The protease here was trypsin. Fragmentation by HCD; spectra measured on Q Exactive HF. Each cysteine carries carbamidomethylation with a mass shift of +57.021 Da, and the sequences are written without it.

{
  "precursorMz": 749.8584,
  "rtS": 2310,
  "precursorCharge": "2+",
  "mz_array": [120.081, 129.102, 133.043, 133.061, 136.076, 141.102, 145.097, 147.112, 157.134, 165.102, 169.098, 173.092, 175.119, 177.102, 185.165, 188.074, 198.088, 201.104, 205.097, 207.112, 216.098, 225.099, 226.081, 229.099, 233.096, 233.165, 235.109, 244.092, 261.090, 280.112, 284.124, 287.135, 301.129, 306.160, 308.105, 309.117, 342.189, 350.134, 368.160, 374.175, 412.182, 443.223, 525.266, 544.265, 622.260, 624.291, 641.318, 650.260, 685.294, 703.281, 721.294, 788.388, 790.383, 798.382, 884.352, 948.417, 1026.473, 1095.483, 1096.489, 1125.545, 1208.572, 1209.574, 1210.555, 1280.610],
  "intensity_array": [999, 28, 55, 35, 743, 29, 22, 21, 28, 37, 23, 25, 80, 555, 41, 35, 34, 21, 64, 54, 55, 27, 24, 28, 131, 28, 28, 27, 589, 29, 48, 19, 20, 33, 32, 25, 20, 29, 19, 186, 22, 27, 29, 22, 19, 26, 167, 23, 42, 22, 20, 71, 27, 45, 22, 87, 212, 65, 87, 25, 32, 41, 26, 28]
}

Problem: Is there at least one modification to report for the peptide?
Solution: Modifications to report: none.

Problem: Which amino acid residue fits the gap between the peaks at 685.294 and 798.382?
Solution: With a residue mass of 113.084, leucine or isoleucine (L/I) matches the gap of 113.088.

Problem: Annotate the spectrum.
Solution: 147.11 -> y1; 525.27 -> y5; 685.29 -> y6; 798.38 -> y7; 1026.47 -> y9; 1125.55 -> y10; 261.09 -> b2; 374.18 -> b3; 129.10 -> y1-H2O; 233.10 -> a2; 201.10 -> internal PM-CO; 207.11 -> internal SF-CO; 229.10 -> internal PM; 235.11 -> internal SF; 120.08 -> imm. F; 133.04 -> imm. C(cam)

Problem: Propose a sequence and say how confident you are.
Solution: {"MEIVPMLCGSSFK": 0.99}
Looks chimeric with: GFYADYHSFPADQNTALFCFPTHMR (4+), giving 175.12 -> y1; 205.10 -> b2; 306.16 -> y2; 368.16 -> b3; 544.27 -> y4; 641.32 -> y5; 788.39 -> y6; 948.42 -> y7; 1095.48 -> y8; 1208.57 -> y9